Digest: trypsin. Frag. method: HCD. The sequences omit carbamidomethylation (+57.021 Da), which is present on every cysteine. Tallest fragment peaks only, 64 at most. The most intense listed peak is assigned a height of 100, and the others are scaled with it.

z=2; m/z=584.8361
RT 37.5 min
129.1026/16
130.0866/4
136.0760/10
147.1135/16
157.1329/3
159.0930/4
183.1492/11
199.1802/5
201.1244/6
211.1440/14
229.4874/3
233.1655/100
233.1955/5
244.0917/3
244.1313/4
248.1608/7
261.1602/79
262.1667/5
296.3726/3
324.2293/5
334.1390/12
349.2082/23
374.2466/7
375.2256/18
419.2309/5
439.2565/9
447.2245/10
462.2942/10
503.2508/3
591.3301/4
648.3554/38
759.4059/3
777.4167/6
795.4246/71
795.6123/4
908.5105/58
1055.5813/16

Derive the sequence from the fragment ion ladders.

In neutral form, the 2+ precursor at m/z 584.8361 has a mass of 1167.658 Da.

y series (read from the C-terminus; start 19.018, water plus a proton):
y1 147.1135: +128.0957 = K
y2 248.1608: +101.0473 = T
y3 349.2082: +101.0474 = T
y4 462.2942: +113.0860 = L/I
y5 591.3301: +129.0359 = E
y6 648.3554: +57.0253 = G
y7 795.4246: +147.0692 = F
y8 908.5105: +113.0859 = L/I
y9 1055.5813: +147.0708 = F
Intact peptide (MH+) less the final y ion: 113.08 = L/I

The b series goes from the N-terminus, and its starting value is a proton (1.007):
b2 261.1602: +260.1529 = a gap consistent with F + L/I
b3 374.2466: +113.0864 = L/I

Match = IFIFGEITTK, mass (calc.) = 1167.654 Da. Note that the steps do not separate L from I.

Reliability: 99%
Fragment matches: 129.1026 (y1-H2O), 130.0866 (y1-NH3), 147.1135 (y1), 233.1655 (a2), 248.1608 (y2), 261.1602 (b2), 334.1390 (FGE internal), 349.2082 (y3), 374.2466 (b3), 447.2245 (IFGE internal), 462.2942 (y4), 591.3301 (y5), 648.3554 (y6), 777.4167 (y7-H2O), 795.4246 (y7), 908.5105 (y8), 1055.5813 (y9)